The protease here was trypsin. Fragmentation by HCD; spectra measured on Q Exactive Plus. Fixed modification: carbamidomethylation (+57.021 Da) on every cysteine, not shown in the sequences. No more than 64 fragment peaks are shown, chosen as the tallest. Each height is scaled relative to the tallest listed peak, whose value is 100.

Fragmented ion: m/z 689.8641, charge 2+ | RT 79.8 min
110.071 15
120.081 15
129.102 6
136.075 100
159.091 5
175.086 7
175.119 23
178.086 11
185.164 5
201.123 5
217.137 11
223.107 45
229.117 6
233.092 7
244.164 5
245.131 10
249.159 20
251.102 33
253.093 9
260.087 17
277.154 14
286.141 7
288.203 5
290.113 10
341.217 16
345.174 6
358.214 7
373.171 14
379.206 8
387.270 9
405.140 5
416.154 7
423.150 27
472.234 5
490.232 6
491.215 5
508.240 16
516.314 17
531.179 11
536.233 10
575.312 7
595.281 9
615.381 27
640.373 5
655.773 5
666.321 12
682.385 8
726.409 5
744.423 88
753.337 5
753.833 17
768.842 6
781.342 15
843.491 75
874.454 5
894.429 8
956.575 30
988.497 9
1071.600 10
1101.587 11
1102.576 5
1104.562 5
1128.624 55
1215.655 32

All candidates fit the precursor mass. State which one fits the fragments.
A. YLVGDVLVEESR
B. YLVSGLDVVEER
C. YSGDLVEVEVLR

YSGDLVEVEVLR, labeled C.

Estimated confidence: confident
Marked peaks: imm. Y = 136.075; y(1) = 175.119; int DL-CO = 201.123; a(2) = 223.107; int DL = 229.117; b(2)-H2O = 233.092; b(2) = 251.102; int SGD = 260.087; int GDL = 286.141; y(2) = 288.203; b(3)-H2O = 290.113; int SGDL = 373.171; y(3) = 387.270; b(4)-H2O = 405.140; b(4) = 423.150; a(5) = 508.240; y(4) = 516.314; b(5) = 536.233; y(5) = 615.381; y(6)-H2O = 726.409; y(6) = 744.423; y(7) = 843.491; y(8) = 956.575; y(9) = 1071.600; y(10) = 1128.624; y(11) = 1215.655